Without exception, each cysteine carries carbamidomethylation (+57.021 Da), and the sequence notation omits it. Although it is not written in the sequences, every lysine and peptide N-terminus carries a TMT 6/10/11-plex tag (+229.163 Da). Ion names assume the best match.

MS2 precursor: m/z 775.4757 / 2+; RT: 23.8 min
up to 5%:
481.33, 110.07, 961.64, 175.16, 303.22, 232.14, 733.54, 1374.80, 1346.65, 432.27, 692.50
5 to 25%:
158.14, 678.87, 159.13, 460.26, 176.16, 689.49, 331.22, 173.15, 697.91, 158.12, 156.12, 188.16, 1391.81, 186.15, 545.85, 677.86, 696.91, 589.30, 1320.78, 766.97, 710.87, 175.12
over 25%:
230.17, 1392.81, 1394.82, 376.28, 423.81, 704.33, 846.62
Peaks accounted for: 230.17 is cleaved tag, 303.22 is a1, 331.22 is b1, 376.28 is y1, 432.27 is a2, 460.26 is b2, 481.33 is y4(2+), 545.85 is y5(2+), 589.30 is b3, 704.33 is b4, 733.54 is y2, 846.62 is y3, 961.64 is y4
ID: TEEDLKK (0.90) or TEEDIKK (0.10)
Leucine and isoleucine cannot be told apart here.
PTMs: only the fixed ones
Theoretical neutral mass: 1548.9332 Da
Explained intensity: 44%

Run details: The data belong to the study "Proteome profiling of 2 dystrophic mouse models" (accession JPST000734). Organism: Mus musculus. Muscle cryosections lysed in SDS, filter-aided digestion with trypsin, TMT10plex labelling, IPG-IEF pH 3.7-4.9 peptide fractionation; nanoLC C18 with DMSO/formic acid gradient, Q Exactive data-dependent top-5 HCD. Proteins were proteolysed with trypsin. Data were collected with HCD fragmentation on Q Exactive.